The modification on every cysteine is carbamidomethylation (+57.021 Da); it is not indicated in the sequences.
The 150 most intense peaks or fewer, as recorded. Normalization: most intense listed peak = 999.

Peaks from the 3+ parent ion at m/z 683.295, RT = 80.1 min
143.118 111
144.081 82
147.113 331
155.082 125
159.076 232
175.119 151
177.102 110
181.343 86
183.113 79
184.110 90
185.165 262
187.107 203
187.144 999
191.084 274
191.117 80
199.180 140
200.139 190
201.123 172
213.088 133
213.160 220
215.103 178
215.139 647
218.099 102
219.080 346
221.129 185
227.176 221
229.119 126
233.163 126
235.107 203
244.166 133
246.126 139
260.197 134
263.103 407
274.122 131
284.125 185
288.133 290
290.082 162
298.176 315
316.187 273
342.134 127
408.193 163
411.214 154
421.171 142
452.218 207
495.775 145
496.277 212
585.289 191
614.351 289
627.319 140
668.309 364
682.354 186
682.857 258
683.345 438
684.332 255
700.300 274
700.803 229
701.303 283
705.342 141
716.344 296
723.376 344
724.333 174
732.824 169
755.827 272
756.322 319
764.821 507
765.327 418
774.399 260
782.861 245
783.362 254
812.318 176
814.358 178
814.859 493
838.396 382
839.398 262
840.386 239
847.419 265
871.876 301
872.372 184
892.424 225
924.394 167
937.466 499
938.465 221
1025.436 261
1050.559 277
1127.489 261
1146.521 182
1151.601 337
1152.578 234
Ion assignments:
764.821	y13^2
765.327	y13^2 M+1
147.113	y1
756.322	y13-18^2 M+1
871.876	y15^2
288.133	b3-18
701.303	y12^2 M+2
700.300	y12^2
755.827	y13-18^2
1025.436	y9
159.076	b2
700.803	y12^2 M+1
872.372	y15^2 M+1
814.358	y14^2
732.824	y13-64^2
924.394	y8
408.193	y4
421.171	b4
Proposed peptide: GTFDVECLTTDHYTGGM[+15.9949]K
Conf.: 99%
Elemental formula: C86H130N22O32S2 | Explained intensity: 23% | Bonds covered: 9 of 17 | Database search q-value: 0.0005 | Source protein: Ceruloplasmin (Cp, Q61147) | Position in protein: 688-705 | Protein's organism: Mus musculus | Observed mass: 2046.863 Da | Stretches of unproven order: G1-T2, C7-T9, D11-T14, G15-M17

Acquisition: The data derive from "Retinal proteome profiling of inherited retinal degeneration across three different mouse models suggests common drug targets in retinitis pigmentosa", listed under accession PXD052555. Species: Mus musculus. Retinal proteomes of inherited retinal degeneration mouse models were compared with age- and sex-matched wild-type mice to find shared disease pathways and possible drug targets in retinitis pigmentosa. This set holds the rd10 cohort reared in darkness to postnatal day 28, then moved to cyclic light and sampled at postnatal day 38, with 6 rd10 and 6 wild-type retinas analysed by data-dependent acquisition. Conditions of this sample: material: retina; genotype: wild type; health: healthy; time: postnatal day 38; setting: dark rearing to postnatal day 28, then cyclic light rearing for 9 days; sex: female. For digestion, trypsin was used. The instrument was Q Exactive, and the fragmentation method was HCD.